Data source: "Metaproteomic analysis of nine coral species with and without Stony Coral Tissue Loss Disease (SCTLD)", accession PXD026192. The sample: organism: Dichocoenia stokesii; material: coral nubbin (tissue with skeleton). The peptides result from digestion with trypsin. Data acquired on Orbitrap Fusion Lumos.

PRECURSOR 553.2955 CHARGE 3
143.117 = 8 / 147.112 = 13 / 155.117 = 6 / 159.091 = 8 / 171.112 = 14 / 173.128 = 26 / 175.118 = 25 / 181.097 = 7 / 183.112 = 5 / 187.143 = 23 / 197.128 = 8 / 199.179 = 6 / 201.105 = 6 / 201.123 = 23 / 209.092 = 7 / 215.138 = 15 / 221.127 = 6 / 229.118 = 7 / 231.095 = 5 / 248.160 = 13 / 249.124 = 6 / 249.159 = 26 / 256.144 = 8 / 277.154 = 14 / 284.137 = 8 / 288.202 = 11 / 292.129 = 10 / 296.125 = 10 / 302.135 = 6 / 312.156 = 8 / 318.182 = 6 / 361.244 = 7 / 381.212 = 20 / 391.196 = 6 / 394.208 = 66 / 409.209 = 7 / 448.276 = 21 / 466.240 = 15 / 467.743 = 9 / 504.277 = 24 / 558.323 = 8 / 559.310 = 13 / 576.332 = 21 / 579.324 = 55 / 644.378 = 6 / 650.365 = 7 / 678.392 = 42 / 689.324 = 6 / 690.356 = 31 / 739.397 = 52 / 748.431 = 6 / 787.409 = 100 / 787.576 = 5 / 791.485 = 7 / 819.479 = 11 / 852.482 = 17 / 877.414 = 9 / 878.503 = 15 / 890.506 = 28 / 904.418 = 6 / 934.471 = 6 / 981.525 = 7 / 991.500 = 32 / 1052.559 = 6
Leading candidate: LYVTEAELYQSLTK
Certainty: 99%
Also possible: n/a
Modified residues: none | Chemical formula: C76H120N16O25 | Calculated mass: 1656.8611 Da | Precursor error: +2.2 ppm | Intensity explained: 22% | Neutral mass: 1656.865 Da | Stretches of unproven order: L1-Y2, V3-E5
Fragment annotation: {"y6": 739.397, "a2": 249.159, "y4": 448.276, "y5": 576.332, "y7": 852.482, "b2": 277.154, "y5-NH3": 559.310, "y2": 248.160, "y1": 147.112, "y5-H2O": 558.323, "y8": 981.525, "y3": 361.244, "internal-TEA": 302.135, "y9": 1052.559}